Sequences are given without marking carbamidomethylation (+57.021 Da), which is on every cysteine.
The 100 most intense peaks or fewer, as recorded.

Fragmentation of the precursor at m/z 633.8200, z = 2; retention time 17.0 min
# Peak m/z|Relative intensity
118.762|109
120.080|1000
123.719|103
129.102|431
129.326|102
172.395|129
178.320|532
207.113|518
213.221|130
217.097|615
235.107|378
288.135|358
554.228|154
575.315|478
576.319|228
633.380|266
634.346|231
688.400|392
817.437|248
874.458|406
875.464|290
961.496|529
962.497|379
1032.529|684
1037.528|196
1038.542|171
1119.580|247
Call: FSASGELGTGNVK, confident
Molecular formula: C54H87N15O20; Precursor error: +0.2 ppm; Explained intensity: 77%; Cleavages seen: 7 of 12
Fragment matches: 120.080 (imm(F)), 1032.529 (y11+), 217.097 (b2-H2O+), 961.496 (y10+), 207.113 (a2+), 575.315 (y6+), 129.102 (y1-H2O+), 874.458 (y9+), 688.400 (y7+), 962.497 (y10+ isotope), 235.107 (b2+), 288.135 (b3-H2O+), 875.464 (y9+ isotope), 817.437 (y8+), 1119.580 (y12+), 576.319 (y6+ isotope)

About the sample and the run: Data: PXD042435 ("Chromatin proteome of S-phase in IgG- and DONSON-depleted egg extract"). Taxon: Xenopus laevis. Conditions of this sample: material: egg extract replicating chromatin; fraction: band 09. Digestion of the proteins employed trypsin. The mass spectrometer used for acquisition was Orbitrap Fusion Lumos.